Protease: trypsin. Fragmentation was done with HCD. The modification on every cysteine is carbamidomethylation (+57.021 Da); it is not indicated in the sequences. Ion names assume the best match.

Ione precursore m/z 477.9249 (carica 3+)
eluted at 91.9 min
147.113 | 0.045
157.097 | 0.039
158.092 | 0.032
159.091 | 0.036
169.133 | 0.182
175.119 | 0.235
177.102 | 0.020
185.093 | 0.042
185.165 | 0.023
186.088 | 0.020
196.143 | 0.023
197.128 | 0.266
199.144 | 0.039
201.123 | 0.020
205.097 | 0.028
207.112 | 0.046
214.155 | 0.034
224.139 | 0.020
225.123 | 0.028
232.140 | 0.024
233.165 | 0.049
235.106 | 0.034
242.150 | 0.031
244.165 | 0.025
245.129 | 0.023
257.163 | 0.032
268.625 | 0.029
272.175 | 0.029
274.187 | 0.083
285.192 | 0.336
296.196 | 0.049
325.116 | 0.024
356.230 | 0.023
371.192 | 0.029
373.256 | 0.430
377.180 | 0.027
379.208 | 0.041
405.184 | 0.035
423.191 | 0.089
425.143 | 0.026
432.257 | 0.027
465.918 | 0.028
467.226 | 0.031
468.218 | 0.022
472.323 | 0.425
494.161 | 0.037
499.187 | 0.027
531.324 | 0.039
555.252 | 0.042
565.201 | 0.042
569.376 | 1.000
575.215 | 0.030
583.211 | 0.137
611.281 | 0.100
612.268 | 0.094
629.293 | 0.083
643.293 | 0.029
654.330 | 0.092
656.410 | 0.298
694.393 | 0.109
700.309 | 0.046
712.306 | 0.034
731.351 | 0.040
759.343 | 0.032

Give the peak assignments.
{"y1 +R": 175.119, "y2 +V": 274.187, "y3 +V": 373.256, "y4 +V": 472.323, "y5 +P": 569.376, "y5^2+": 285.192, "y6 +S": 656.410, "b2 +QL": 242.150, "b3 +E": 371.192, "b6 +NSG": 629.293, "y1-NH3": 158.092, "y2-NH3": 257.163, "y3-NH3": 356.230, "b2-H2O": 224.139, "b2-NH3": 225.123, "b4-H2O": 467.226, "b6-H2O": 611.281, "a2": 214.155, "int(SP-CO)": 157.097, "int(PV-CO)": 169.133, "int(GF-CO)": 177.102, "int(SP)": 185.093, "int(PV)": 197.128, "int(VV)": 199.144, "int(GF)": 205.097, "int(FS-CO)": 207.112, "int(FS)": 235.106, "int(PVV)": 296.196}

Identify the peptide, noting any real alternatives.
QLENSGFSPVVVR (prob. 99%)

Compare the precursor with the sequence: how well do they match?
The error is +0.8 ppm, given a calculated m/z of 477.9245.